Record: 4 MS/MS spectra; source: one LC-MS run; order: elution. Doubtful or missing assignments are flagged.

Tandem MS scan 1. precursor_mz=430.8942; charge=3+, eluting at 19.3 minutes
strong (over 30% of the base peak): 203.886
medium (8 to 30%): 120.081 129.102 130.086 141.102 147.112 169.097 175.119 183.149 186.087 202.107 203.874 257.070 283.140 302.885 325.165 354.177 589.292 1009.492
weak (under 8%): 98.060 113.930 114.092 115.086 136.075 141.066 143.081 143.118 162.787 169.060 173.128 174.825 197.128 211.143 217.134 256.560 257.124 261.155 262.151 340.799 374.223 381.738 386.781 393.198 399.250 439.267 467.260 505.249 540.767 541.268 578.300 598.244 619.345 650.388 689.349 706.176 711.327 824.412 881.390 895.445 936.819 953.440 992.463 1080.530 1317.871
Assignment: LPANALLGEENK, carrying a sodium ion in place of a proton (+21.982 Da) at an undetermined site
Est. probability: 90%
Other candidates: -
Protein: Long-chain specific acyl-CoA dehydrogenase, mitochondrial (Acadl, P51174) | Taxon: Mus musculus | Observed mass: 1289.661 Da
Fragment annotation:
129.102,y1-18
130.086,y1-17
147.112,y1
183.149,a2
211.143,b2
257.124,int. ANA
261.155,y2
283.140,int. PAN
354.177,int. PANA
393.198,y11^3
439.267,a5
467.260,b5
505.249,y9^2
540.767,y10^2
541.268,y10^2+i
589.292,y11^2
598.244,y5
711.327,y6
824.412,y7
895.445,y8
992.463,y9-17
1009.492,y9
1080.530,y10

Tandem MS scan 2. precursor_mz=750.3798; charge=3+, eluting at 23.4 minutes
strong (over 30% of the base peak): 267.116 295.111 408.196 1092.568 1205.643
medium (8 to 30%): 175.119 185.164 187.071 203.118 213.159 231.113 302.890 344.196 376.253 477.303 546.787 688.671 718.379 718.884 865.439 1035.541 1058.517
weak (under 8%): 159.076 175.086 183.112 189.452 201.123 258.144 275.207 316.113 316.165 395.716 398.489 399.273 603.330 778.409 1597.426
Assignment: VIEEQM(ox)EPALEKLSIMSER with an M+1 precursor
Est. probability: 55%
Other candidates: -
Observed mass: 2248.118 Da (M+1 peak)
Fragment annotation:
175.119,y1
185.164,a2
213.159,b2
546.787,y9^2
603.330,y10^2
1092.568,y9
1205.643,y10

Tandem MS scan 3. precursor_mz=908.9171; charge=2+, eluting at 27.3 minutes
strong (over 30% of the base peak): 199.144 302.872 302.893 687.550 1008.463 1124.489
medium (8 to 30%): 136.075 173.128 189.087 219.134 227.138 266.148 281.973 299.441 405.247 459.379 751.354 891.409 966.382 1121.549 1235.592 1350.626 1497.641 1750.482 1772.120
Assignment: no confident match
Observed mass: 1815.820 Da

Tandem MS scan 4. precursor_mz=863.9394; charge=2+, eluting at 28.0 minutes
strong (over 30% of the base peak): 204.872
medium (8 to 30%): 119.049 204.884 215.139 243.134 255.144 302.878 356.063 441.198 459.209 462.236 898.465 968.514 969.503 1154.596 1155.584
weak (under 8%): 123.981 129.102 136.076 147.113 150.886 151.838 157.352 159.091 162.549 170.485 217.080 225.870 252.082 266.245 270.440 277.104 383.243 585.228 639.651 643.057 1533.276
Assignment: LEDTLWAGLTDQ(deam)HVK
Est. probability: 90%
Other candidates: -
Modifications: deamidation on Q12 | Elemental formula: C77H119N19O26 | Mass error: +4.0 ppm | Protein: 3-ketoacyl-CoA thiolase, mitochondrial (Acaa2, Q8BWT1) | Taxon: Mus musculus | Observed mass: 1725.864 Da
Fragment annotation:
129.102,y1-18
147.113,y1
159.091,imm(W)
215.139,a2
243.134,b2
383.243,y3
441.198,b4-18
459.209,b4
898.465,y8
969.503,y9
1155.584,y10

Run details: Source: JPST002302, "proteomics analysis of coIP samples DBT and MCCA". Taxonomy: Mus musculus. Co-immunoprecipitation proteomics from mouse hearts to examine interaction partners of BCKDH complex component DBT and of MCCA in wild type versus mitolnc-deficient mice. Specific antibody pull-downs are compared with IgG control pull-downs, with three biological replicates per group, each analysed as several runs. The sample: treatment: IgG control pull-down. The peptides come from proteins digested with trypsin. Tandem mass spectra were obtained on Q Exactive by means of HCD fragmentation.